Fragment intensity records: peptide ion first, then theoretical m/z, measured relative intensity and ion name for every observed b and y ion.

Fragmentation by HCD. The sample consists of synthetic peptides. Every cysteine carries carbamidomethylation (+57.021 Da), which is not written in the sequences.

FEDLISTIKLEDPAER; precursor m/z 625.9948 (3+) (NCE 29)
175.119 : 3 (y1+);
236.629 : 2 (y4++);
277.118 : 24 (b2+);
392.145 : 26 (b3+);
472.251 : 47 (y4+);
479.254 : 6 (y8++);
505.229 : 7 (b4+);
535.796 : 3 (y9++);
586.320 : 6 (y10++);
587.278 : 6 (y5+);
618.313 : 2 (b5+);
629.836 : 38 (y11++);
686.378 : 33 (y12++);
716.321 : 9 (y6+);
742.920 : 18 (y13++);
800.433 : 100 (y14++);
829.405 : 14 (y7+);
864.954 : 31 (y15++);
957.500 : 11 (y8+);
1070.584 : 2 (y9+);
1258.664 : 6 (y11+)

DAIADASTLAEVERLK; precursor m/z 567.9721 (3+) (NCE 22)
187.071 : 12 (b2+);
300.155 : 11 (b3+);
371.193 : 2 (b4+);
573.330 : 2 (y10++);
608.848 : 5 (y11++);
666.362 : 25 (y12++);
701.880 : 100 (y13++);
758.422 : 36 (y14++)

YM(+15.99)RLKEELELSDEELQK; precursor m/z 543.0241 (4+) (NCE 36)
147.113 : 59 (y1+);
275.171 : 54 (y2+);
311.106 : 5 (b2+);
388.255 : 77 (y3+);
419.218 : 13 (b6++);
424.703 : 3 (y7++);
467.207 : 28 (b3+);
470.243 : 11 (b11+++);
483.739 : 44 (b7++);
517.298 : 90 (y4+);
540.281 : 66 (b8++);
568.296 : 4 (y14+++);
580.291 : 42 (b4+);
604.803 : 79 (b9++);
646.341 : 70 (y5+);
661.345 : 22 (b10++);
704.861 : 4 (b11++);
708.386 : 25 (b5+);
761.368 : 100 (y6+);
762.374 : 48 (b12++);
837.429 : 13 (b6+);
848.400 : 84 (y7+);
961.484 : 7 (y8+);
966.471 : 22 (b7+);
1079.555 : 11 (b8+);
1208.598 : 4 (b9+)

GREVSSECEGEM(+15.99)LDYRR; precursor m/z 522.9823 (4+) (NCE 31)
175.119 : 8 (y1+);
214.130 : 3 (b2+);
247.645 : 16 (y3++);
265.140 : 1 (b5++);
305.159 : 2 (y4++);
308.656 : 1 (b6++);
343.172 : 12 (b3+);
361.701 : 3 (y5++);
373.177 : 6 (b7++);
435.219 : 10 (y6++);
442.241 : 24 (b4+);
448.861 : 13 (y10+++);
494.283 : 16 (y3+);
499.740 : 8 (y7++);
528.251 : 100 (y8++);
529.273 : 38 (b5+);
592.772 : 77 (y9++);
616.305 : 39 (b6+);
672.787 : 88 (y10++);
737.308 : 12 (y11++);
745.348 : 45 (b7+);
780.825 : 6 (y12++);
905.378 : 6 (b8+)

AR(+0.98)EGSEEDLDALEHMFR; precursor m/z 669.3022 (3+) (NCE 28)
175.119 : 5 (y1+);
229.130 : 13 (b2+);
322.187 : 4 (y2+);
509.742 : 5 (y8++);
566.284 : 8 (y9++);
590.287 : 16 (y4+);
623.798 : 19 (y10++);
688.319 : 28 (y11++);
719.329 : 14 (y5+);
752.840 : 16 (y12++);
796.357 : 17 (y13++);
824.867 : 73 (y14++);
832.413 : 13 (y6+);
889.388 : 100 (y15++);
903.451 : 8 (y7+);
1018.477 : 17 (y8+);
1246.589 : 6 (y10+)